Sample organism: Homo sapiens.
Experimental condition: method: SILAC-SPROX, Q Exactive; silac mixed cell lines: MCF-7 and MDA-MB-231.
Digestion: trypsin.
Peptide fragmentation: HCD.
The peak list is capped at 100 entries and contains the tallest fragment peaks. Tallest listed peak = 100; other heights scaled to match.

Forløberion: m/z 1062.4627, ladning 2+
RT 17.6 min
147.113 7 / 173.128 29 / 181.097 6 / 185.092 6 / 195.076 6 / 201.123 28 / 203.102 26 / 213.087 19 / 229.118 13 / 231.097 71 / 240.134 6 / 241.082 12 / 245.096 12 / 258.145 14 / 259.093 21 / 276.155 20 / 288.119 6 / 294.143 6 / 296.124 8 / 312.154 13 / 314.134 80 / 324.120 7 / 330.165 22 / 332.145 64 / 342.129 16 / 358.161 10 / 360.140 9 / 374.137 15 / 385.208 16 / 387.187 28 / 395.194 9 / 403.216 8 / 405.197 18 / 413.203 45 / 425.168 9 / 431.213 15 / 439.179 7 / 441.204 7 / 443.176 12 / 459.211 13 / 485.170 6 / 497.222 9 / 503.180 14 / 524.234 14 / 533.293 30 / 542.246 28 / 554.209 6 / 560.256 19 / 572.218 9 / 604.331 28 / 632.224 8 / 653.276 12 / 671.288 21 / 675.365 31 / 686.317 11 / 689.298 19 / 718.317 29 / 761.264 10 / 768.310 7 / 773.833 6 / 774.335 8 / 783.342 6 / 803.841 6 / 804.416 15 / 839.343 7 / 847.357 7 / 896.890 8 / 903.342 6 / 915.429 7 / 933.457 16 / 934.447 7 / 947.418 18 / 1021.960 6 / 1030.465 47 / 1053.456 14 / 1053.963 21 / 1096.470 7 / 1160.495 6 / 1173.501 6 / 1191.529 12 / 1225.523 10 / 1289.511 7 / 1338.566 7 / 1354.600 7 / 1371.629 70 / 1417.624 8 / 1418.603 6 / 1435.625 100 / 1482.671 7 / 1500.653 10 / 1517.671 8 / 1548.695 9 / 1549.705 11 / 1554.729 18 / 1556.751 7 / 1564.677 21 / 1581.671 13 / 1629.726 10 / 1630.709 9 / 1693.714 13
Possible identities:
#1 TETVEEPM(ox)EEEEAAKEEK	99%
PTMs: oxidation on M8
Elemental formula: C86H138N20O40S
Explained intensity: 76%
Backbone bonds with an ion: 15 of 17
From protein: Endoplasmin (HSP90B1, P14625)
Organism: Homo sapiens
Order not shown by the fragments: T1-E2
Assignments:
1435.625 y12
314.134 b3-18
231.097 b2
1371.629 y12-64
332.145 b3
1030.465 precursor-64(2+)
413.203 b4-18
675.365 y6
533.293 y4
173.128 int TV-28
718.317 y12(2+)
387.187 y3-18
542.246 b5-18
201.123 int TV
604.331 y5
203.102 a2
330.165 int ETV
1564.677 y13
671.288 b6-18
1053.963 precursor-18(2+) isotope
259.093 int EE
276.155 y2
560.256 b5
213.087 b2-18
689.298 b6
947.418 y16(2+)
405.197 y3
933.457 y8
431.213 b4
374.137 int EPM(ox)
804.416 y7
1053.456 precursor-18(2+)
258.145 y2-18
503.180 int EEPM(ox)
459.211 int ETVE
1693.714 y14
229.118 int VE
312.154 int ETV-18
1191.529 y10
245.096 int PM(ox)
241.082 int EE-18
686.317 y12-64(2+)
358.161 int VEE
761.264 int PM(ox)EEEE
403.216 a4
1417.624 y12-18
632.224 int PM(ox)EEE
896.890 y15(2+)
774.335 y13-18(2+) isotope
147.113 y1
847.357 y14(2+)
1338.566 y11
1418.603 y12-17
773.833 y13-18(2+)